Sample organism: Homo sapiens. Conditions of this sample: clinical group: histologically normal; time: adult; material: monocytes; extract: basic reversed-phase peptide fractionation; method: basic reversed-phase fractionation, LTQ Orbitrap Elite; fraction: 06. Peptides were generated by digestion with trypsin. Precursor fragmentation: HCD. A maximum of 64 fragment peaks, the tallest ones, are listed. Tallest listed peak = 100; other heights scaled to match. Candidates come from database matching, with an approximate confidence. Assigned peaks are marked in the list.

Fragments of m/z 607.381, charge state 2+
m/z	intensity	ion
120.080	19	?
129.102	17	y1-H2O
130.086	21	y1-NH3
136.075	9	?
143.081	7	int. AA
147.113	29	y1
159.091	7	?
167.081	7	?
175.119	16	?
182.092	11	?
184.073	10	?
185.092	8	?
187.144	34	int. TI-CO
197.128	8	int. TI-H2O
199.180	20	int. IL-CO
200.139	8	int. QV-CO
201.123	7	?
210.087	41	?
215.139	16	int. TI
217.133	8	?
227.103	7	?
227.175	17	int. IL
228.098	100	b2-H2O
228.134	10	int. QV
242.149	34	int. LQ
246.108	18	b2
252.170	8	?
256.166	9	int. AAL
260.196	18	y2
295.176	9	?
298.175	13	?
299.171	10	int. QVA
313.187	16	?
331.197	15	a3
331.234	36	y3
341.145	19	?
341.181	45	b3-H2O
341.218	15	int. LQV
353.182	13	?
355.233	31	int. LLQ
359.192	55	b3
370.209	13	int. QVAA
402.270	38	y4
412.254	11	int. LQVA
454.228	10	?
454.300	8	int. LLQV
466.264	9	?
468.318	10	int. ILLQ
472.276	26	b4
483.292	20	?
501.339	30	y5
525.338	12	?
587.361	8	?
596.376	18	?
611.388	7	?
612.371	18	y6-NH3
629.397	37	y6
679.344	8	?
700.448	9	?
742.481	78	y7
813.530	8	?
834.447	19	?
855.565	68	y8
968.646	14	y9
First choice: [+43.0058]-TTILLQVAALK (near certain, 99%)
Formula: C55H100N14O16 | Calculated monoisotopic mass: 1212.7442 Da | Share of listed intensity explained: 72% | Cleavages seen: 9 of 10 | Taxon: Homo sapiens | Measured neutral mass: 1212.747 Da